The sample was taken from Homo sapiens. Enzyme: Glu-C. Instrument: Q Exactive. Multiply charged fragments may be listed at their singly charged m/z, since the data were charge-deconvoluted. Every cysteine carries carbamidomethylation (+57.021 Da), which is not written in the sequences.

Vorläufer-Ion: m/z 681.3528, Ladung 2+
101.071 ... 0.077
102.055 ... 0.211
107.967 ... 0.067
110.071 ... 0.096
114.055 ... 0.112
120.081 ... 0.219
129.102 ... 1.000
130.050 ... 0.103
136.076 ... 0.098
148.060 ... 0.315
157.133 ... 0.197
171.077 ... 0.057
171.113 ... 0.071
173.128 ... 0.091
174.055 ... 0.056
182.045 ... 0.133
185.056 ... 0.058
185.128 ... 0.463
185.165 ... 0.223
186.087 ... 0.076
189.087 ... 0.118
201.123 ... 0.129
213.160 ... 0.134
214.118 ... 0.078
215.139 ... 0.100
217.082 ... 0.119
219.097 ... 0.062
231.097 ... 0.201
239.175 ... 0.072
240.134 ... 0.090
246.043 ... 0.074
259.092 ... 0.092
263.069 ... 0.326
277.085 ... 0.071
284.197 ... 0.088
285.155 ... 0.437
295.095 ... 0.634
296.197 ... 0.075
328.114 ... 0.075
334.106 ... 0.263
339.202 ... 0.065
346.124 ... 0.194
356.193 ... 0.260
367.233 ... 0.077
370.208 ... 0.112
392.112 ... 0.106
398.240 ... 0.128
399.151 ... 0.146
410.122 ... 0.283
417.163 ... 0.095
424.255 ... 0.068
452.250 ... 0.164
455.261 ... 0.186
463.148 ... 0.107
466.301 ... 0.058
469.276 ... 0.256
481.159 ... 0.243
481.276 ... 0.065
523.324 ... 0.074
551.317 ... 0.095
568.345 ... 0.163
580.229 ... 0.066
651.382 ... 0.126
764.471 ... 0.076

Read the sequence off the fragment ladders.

The precursor at m/z 681.3528 with charge 2+ has a neutral mass of 1360.691 Da.

Series: y; read from: C-terminus; start: water plus a proton (19.018):
y1 148.060: +129.042 = E
y2 295.095: +147.035 = M(+15.99)
y3 410.122: +115.027 = D
y4 481.159: +71.037 = A
y5 580.229: +99.070 = V
Difference between MH+ and the last y ion: 781.47 = an unassigned stretch

b series, reading in from the N-terminus, initial value a proton (1.007):
b2 185.128: +184.121 = possibly A + L/I (order not shown)
b3 284.197: +99.069 = V
b4 398.240: +114.043 = N
b5 469.276: +71.036 = A
b6 568.345: +99.069 = V

Between the cleavages of b 568.345 and y 580.229, by the precursor mass: 214.13 = possibly L/I + T (order not shown)

From these steps alone: <184.121>VNAV<214.13>VADM[Oxidation]E.

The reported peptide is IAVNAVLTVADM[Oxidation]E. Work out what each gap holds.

Gap 184.121 -> IA (184.121)
Gap 214.13 -> LT (214.132)
The whole peptide comes to 1360.691 Da, against 1360.691 measured.

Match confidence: 99%
Fragment matches:
295.10 y2
185.13 b2
285.16 int. AVN
148.06 y1
410.12 y3
334.11 int. ADM[Oxidation]
356.19 int. AVNA
469.28 b5
481.16 y4
102.06 imm(E)
231.10 y2-CH4SO
157.13 a2
346.12 y3-CH4SO
452.25 b5-NH3
568.35 b6
398.24 b4
463.15 y4-H2O
392.11 y3-H2O
130.05 y1-H2O
417.16 y4-CH4SO
551.32 b6-NH3
284.20 b3
764.47 b8-H2O
277.09 y2-H2O
580.23 y5